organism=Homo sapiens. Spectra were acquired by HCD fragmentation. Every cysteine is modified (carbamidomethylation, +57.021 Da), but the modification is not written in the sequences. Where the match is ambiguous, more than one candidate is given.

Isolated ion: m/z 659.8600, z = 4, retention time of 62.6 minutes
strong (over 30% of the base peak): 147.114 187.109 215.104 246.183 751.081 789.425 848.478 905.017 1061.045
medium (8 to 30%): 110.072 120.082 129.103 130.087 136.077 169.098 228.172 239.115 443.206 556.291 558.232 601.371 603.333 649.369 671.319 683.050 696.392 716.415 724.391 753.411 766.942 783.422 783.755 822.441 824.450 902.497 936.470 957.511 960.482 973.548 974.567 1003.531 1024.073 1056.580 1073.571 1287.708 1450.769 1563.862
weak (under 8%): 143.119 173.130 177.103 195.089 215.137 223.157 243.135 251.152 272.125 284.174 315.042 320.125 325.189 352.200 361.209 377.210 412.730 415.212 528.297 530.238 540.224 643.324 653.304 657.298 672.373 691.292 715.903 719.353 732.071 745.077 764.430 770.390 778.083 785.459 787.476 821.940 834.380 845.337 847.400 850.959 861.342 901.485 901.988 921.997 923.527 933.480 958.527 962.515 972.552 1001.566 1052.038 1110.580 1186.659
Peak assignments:
147.114: y1 +K
246.183: y2 +V
361.209: y3 +D
724.391: y6 +LSY
936.470: y8 +PD
603.333: y10^2 +LR
716.415: y12^2 +LI
766.942: y13^2 +T
848.478: y14^2 +Y
905.017: y15^2 +L
973.548: y16^2 +H
649.369: y16^3
1024.073: y17^2 +T
683.050: y17^3
732.071: y18^3 +F
751.081: y19^3 +G
789.425: y20^3 +D
822.441: y21^3 +V
129.103: y1-18
130.087: y1-17
228.172: y2-18
187.109: internal VD-28
215.104: internal VD
223.157: internal HL-28
239.115: internal TH
251.152: internal HL
272.125: internal VDG
320.125: internal DGF
352.200: internal THL
443.206: internal GFTH
110.072: imm(H)
120.082: imm(F)
136.077: imm(Y)
Interpretation: [Carbamyl]-KVDGFTHLYTLILRPDLSYDVK [0.95]; else K[Carbamyl]VDGFTHLYTLILRPDLSYDVK [0.05]
The fragments leave the site open.
Molecular formula: C122H190N30O35; Mass error: +3.8 ppm; Backbone bonds with an ion: 16 of 21; Source protein: Calreticulin-3 (CALR3, Q96L12); Order not fixed by the main ion series: L13-R14, P15-D16, L17-Y19